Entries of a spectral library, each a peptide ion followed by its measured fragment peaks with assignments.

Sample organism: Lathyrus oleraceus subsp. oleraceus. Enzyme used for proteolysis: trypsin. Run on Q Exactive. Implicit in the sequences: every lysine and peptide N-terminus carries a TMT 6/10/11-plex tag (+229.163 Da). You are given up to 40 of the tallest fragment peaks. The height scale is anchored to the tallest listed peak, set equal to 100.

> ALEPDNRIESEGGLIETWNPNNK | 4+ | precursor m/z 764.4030
(132.081) 8
(159.092) 53 = W immonium
(167.081) 5
(195.076) 10
(212.103) 9 = int. NP
(230.170) 50 = cleaved tag
(253.248) 27
(255.256) 30
(259.268) 28
(273.212) 7 = a1
(284.103) 10
(301.207) 15 = b1
(376.275) 16 = y1
(414.291) 12 = b2
(490.319) 26 = y2
(543.334) 29 = b3
(587.335) 10 = y3-NH3
(604.361) 26 = y3
(684.387) 11 = y4-NH3
(701.414) 96 = y4
(755.413) 25 = b5
(781.405) 8
(815.458) 14 = y5
(928.483) 6
(1025.556) 6 = b7
(1267.680) 11 = b9
(1410.684) 5
(1483.758) 10 = b11
(1540.776) 8 = b12
(1569.808) 11 = a13
(1597.801) 100 = b13
(1682.887) 69 = a14
(1710.886) 82 = b14
(1795.975) 9 = a15
(1823.968) 26 = b15
(1925.015) 6 = a16
(1953.011) 31 = b16
(2009.040) 6
(2026.062) 6
(2036.048) 15 = b17-H2O
Certainty: confident, 99%

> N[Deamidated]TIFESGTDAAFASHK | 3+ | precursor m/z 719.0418
(110.072) 25 = H immonium
(120.081) 65 = F immonium
(191.118) 9 = int. AF-CO
(219.113) 9 = int. AF
(228.098) 13
(230.170) 61 = cleaved tag
(253.248) 62
(255.254) 58
(256.093) 11
(259.268) 50
(277.118) 10 = int. FE
(343.124) 10
(345.197) 17 = b1
(361.135) 10 = int. SGTD
(376.275) 89 = y1
(418.250) 9 = a2
(446.245) 43 = b2
(513.334) 90 = y2
(515.303) 9
(531.334) 20 = a3
(559.329) 100 = b3
(600.366) 69 = y3
(671.403) 49 = y4
(678.402) 12 = a4
(706.396) 85 = b4
(803.502) 18
(807.444) 14 = a5
(818.472) 34 = y5
(835.439) 91 = b5
(889.511) 13 = y6
(904.464) 14 = b6-H2O
(922.472) 33 = b6
(932.546) 11
(961.478) 16 = b7-H2O
(979.494) 17 = b7
(1177.552) 16 = b9-H2O
(1195.569) 33 = b9
(1238.678) 10
(1266.673) 40
(1337.642) 10 = b11
Certainty: confident, 99%

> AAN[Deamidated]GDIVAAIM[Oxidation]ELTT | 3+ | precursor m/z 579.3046
(120.066) 7 = y1
(120.081) 9
(136.076) 4
(157.133) 3
(185.092) 4
(187.782) 3
(197.019) 3
(197.129) 4 = int. LT-H2O
(203.103) 5 = y2-H2O
(211.590) 3
(215.139) 5 = int. LT
(230.170) 9 = cleaved tag
(249.091) 3 = int. M[Oxidation]E-CO
(251.248) 4
(253.254) 4
(255.261) 4
(277.085) 9 = int. M[Oxidation]E
(301.207) 7 = b1
(326.171) 4
(326.695) 4
(328.859) 4
(338.302) 4
(372.243) 9 = b2
(386.947) 4
(390.169) 12 = int. IM[Oxidation]E
(393.775) 4
(403.632) 4
(461.204) 7 = int. AIM[Oxidation]E
(473.787) 5
(487.272) 29 = b3
(523.035) 6
(544.294) 8 = b4
(562.519) 6
(659.320) 100 = b5
(694.037) 6
(732.280) 6
(744.406) 7 = a6
(772.403) 40 = b6
(788.475) 7
(864.601) 10
Certainty: confident, 99%